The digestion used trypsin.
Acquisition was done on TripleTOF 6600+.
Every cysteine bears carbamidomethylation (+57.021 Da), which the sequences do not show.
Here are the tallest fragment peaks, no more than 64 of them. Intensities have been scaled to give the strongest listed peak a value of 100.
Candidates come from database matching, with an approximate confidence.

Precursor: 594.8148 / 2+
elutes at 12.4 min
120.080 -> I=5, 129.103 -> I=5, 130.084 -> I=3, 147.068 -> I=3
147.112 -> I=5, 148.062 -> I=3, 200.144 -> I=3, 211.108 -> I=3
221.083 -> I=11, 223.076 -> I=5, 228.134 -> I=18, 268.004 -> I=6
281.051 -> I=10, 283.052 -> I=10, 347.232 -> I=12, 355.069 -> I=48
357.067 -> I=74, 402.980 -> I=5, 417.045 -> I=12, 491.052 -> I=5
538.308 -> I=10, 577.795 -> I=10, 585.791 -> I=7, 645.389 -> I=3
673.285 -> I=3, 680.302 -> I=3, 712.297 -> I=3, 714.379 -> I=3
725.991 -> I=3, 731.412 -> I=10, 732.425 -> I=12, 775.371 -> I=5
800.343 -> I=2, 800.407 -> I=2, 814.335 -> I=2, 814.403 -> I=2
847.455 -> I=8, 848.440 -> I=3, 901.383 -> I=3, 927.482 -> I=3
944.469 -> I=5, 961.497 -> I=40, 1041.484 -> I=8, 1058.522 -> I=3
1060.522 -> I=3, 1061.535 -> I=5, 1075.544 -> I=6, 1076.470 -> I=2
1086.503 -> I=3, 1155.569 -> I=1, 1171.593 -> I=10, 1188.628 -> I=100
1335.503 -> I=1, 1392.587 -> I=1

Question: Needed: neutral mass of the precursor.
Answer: Computed: 1187.615 Da. Method: (m/z − 1.00728) × 2.

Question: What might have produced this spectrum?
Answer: LNNDSNAISLK (confidence 99%)

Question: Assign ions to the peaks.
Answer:
129.103 → y(1)-H2O
130.084 → y(1)-NH3
147.112 → y(1)
211.108 → b(2)-NH3
228.134 → b(2)
347.232 → y(3)
645.389 → y(6)
712.297 → b(7)-NH3
732.425 → y(7)
847.455 → y(8)
944.469 → y(9)-NH3
961.497 → y(9)
1058.522 → y(10)-NH3
1075.544 → y(10)
1188.628 → prec